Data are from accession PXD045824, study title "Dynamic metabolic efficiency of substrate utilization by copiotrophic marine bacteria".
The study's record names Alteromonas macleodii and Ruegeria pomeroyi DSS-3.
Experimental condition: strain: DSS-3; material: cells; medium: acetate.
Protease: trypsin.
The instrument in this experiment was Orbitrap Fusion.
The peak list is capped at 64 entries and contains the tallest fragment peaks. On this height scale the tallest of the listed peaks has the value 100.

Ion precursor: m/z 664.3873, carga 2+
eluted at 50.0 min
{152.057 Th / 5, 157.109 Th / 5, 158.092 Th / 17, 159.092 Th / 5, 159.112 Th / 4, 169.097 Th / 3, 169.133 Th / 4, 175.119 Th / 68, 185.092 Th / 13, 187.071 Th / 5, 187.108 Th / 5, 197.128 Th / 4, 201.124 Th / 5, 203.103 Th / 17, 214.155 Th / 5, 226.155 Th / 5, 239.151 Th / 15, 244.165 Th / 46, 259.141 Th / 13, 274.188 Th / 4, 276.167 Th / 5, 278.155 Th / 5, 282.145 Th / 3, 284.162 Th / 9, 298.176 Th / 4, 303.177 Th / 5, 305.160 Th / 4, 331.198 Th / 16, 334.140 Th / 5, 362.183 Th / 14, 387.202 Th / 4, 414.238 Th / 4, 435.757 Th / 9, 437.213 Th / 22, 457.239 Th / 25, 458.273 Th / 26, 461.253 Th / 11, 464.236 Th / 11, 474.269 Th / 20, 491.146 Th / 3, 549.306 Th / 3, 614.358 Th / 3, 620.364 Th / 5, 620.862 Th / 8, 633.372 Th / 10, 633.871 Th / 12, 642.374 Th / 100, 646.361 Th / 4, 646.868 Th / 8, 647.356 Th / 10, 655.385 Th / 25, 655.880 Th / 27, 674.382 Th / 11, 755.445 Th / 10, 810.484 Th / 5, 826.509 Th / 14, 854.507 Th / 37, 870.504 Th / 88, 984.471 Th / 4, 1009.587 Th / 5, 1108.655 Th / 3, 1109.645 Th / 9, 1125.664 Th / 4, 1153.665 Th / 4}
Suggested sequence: TTVRPVTVPTTR
Conf.: 0.99
Formula: C57H102N18O18
Explained intensity: 53%
Backbone bonds with an ion: 7 of 11
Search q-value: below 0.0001
From protein: Sporulation related protein (SPO2925, Q5LPC3)
Protein positions: 148-159
Organism: Ruegeria pomeroyi
Peak labels: y1 (175.119), y2 (276.167), y4 (474.269), y6 (674.382), y8 (870.504), y8²⁺ (435.757), y10 (1125.664), b2 (203.103), b4 (458.273), b7 (755.445), b8 (854.507), b11 (1153.665), y1-H2O (157.109), y1-NH3 (158.092), y2-NH3 (259.141), y4-NH3 (457.239), y9-NH3 (1009.587), y10-NH3 (1108.655), b2-H2O (185.092), b3-H2O (284.162), parent-H2O²⁺ (655.385), parent-NH3²⁺ (655.880), int PV-CO (169.133), int PV (197.128), int TV (201.124), int PVT (298.176)